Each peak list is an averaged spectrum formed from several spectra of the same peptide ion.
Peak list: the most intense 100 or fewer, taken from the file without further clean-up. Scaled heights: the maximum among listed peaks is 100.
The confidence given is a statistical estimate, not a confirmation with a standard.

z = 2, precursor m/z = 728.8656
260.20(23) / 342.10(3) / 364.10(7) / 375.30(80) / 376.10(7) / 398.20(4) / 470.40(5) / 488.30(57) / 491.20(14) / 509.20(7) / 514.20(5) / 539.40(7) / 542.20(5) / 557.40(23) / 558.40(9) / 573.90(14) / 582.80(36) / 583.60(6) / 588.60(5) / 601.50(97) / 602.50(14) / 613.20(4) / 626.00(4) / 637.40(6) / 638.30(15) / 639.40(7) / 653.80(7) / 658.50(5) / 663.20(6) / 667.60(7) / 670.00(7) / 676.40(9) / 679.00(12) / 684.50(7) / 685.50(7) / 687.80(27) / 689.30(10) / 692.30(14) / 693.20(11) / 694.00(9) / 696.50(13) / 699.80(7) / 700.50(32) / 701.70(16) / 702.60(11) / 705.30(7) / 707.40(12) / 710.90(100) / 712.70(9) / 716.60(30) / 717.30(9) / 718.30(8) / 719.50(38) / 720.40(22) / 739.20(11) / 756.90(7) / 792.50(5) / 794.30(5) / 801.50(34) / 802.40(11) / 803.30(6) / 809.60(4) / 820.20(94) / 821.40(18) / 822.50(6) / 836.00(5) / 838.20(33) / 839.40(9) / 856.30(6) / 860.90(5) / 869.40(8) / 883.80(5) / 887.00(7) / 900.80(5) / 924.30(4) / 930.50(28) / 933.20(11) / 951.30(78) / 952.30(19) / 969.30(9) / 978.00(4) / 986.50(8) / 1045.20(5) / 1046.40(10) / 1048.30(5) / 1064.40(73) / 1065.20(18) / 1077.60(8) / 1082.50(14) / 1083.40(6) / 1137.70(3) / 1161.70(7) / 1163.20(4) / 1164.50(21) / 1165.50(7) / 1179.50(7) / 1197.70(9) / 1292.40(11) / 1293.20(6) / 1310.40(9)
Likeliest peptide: EYSM[+15.9949]ETVLLDLK (0.99)
Formula: C64H105N13O23S
Protein: Ubiquitin-conjugating enzyme spm2 (spm2, O74983)
Residues: 107-118
Organism: Schizosaccharomyces pombe
Residues whose order the peaks leave open: E1-Y2, L11-K12
Annotated peaks: 260.20 y2, 375.30 y3, 376.10 y3+i, 488.30 y4, 509.20 b4-H2O, 539.40 y9²⁺, 582.80 y10²⁺, 601.50 y5, 602.50 y5+i, 638.30 b5-H2O, 639.40 b5-H2O+i, 700.50 y6, 719.50 p-H2O²⁺, 739.20 b6-H2O, 801.50 y7, 802.40 y7+i, 856.30 b7, 930.50 y8, 969.30 b8, 1064.40 b9-H2O, 1077.60 y9, 1082.50 b9, 1083.40 b9+i, 1164.50 y10, 1165.50 y10+i, 1179.50 b10-H2O

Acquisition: Sample from Schizosaccharomyces pombe. The fragments were produced by CID. The fragment scans are low resolution (about ±0.5 m/z).